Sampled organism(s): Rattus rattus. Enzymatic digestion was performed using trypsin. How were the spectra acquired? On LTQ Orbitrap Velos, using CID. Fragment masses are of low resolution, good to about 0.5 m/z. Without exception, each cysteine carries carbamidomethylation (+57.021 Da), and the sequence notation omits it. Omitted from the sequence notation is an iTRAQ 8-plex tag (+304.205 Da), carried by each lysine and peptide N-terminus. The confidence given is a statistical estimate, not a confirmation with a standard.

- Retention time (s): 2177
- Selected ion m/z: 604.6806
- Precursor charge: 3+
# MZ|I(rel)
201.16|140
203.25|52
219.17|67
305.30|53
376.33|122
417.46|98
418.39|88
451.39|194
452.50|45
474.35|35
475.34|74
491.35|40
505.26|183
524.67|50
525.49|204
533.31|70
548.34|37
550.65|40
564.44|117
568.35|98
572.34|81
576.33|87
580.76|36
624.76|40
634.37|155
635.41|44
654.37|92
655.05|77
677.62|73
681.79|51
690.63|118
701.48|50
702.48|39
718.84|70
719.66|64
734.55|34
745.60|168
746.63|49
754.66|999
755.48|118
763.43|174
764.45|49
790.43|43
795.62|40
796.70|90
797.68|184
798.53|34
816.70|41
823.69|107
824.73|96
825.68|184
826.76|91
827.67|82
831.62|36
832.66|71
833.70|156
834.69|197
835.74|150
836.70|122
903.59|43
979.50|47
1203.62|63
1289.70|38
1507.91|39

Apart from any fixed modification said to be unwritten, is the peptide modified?
Negative.

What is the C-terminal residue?
Lysine (K)

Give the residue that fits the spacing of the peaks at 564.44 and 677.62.
A gap of 113.18 fits leucine or isoleucine (L/I), residue mass 113.08.

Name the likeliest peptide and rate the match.
AEEESERLLK
ID confidence: almost certain
Also possible: none in contention

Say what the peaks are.
y6 2+ (525.49); y1 (451.39); b2 (505.26); b4 (763.43); y4 (833.70); b3 (634.37); b1 (376.33); y2 (564.44); b7 2+ (568.35); y8 2+ (654.37); y3 (677.62); y9 2+ (718.84); b4 iso1 (764.45); b6 (979.50); y1 iso1 (452.50); b3 iso1 (635.41); y4-NH3 (816.70)

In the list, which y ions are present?
y1, y2, y3, y4, y6, y8 and y9.

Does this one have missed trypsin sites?
1 found, after R7.